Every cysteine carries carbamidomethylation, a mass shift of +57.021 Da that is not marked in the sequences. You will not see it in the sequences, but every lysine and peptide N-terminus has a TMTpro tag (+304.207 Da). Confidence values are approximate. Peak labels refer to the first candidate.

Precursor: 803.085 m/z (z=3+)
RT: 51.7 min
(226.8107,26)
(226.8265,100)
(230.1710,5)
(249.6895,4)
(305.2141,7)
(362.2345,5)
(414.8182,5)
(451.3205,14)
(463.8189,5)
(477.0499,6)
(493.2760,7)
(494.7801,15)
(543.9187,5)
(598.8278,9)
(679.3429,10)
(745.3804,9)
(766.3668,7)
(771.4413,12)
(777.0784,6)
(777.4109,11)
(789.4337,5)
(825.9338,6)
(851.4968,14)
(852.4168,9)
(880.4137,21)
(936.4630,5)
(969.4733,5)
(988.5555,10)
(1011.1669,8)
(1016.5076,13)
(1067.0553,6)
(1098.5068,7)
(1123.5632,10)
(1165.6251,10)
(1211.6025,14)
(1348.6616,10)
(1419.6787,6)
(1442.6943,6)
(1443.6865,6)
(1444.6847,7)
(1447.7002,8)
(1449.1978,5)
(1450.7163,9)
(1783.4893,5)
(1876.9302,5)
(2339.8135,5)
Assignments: {"tag ion": 305.21, "b6++": 494.78, "b8++": 598.83, "b12-H2O++": 825.93, "b5": 851.50, "y14++": 852.42, "y8": 969.47, "b6": 988.56, "y10": 1211.60, "y11": 1348.66}
Putative peptide: LSQAFHAHLEETHGQIER (confidence 90%)
Mods: only the fixed ones
Chemical formula: C99[13C]7H164N30[15N]2O32
Intensity explained: 20%
Bond coverage: 6 of 17
Observed mass: 2406.233 Da
Stretches of unproven order: L1-A4, L9-E10, E11-R18

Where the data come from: Digestion enzyme: trypsin. Mass spectrometer: Orbitrap Fusion Lumos.